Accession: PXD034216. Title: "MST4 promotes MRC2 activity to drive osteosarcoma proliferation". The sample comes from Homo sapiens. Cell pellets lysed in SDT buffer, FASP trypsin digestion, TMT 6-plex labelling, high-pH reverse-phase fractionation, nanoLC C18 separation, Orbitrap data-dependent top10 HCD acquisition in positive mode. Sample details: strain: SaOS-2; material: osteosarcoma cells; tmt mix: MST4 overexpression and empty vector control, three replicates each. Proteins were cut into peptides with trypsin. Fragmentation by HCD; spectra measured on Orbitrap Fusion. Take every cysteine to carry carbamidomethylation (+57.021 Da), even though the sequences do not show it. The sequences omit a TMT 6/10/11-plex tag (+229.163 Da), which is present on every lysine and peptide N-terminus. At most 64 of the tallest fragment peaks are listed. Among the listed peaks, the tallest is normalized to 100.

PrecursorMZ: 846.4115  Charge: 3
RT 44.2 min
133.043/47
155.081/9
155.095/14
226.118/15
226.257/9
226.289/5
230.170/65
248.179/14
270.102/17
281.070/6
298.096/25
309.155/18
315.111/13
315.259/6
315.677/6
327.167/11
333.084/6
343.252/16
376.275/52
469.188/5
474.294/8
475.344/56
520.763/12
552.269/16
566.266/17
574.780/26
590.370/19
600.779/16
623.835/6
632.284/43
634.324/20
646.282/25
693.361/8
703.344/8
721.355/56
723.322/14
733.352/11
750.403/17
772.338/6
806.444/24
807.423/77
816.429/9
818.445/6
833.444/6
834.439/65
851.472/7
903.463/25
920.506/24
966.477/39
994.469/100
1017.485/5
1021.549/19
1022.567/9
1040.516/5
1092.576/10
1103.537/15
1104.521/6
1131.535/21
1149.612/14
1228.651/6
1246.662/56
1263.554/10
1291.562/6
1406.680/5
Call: LMCSLCHCPGATIGCDVK [0.99]
Chemical formula: C99[13C]8H179N27[15N]2O31S5; Calculated monoisotopic mass: 2536.2134 Da; Precursor error: -0.3 ppm; Matched intensity: 77%; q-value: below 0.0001; Species: Homo sapiens; Neutral mass: 2536.213 Da
Fragment ions:
133.043	Imm-C(cam)
155.081	int. PG
226.118	int. PGA
230.170	intact tag
270.102	int. CH-CO
298.096	int. CH
315.111	int. CPG
315.259	a1
327.167	int. PGAT
333.084	int. GCD
343.252	b1
376.275	y1
474.294	b2
475.344	y2
566.266	b7^2
590.370	y3
623.835	y10^2
634.324	b3
646.282	b8^2
693.361	a4
703.344	b4-H2O
721.355	b4
723.322	b10^2
750.403	y4
806.444	a5
807.423	y5
816.429	b5-H2O
834.439	b5
920.506	y6
966.477	a6
994.469	b6
1021.549	y7
1103.537	a7
1131.535	b7
1149.612	y9
1228.651	y10-H2O
1246.662	y10
1291.562	b8